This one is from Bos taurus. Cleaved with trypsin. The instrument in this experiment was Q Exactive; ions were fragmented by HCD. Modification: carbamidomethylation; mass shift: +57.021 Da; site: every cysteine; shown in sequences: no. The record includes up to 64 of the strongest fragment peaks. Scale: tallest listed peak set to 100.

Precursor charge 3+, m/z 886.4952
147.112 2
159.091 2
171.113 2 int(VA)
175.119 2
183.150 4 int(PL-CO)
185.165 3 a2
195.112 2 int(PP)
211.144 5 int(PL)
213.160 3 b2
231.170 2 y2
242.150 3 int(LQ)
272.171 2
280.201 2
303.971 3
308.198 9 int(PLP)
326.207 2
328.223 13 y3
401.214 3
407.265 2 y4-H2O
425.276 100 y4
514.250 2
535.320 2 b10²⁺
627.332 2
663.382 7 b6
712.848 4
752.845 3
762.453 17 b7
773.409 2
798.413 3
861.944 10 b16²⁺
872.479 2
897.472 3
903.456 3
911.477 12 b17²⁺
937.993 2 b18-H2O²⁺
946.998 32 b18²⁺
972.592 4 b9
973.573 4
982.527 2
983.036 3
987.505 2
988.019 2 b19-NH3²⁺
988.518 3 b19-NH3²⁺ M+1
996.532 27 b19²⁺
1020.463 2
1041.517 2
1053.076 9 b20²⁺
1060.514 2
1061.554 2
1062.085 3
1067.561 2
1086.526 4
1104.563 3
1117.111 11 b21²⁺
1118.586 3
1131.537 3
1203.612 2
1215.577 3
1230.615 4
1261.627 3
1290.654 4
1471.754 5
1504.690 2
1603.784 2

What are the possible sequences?
VLLEAHVPLPHGTDNEVAVLQPPLV (very high)

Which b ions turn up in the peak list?
b2, b6, b7, b9, b10, b16, b17, b18, b19, b20 and b21.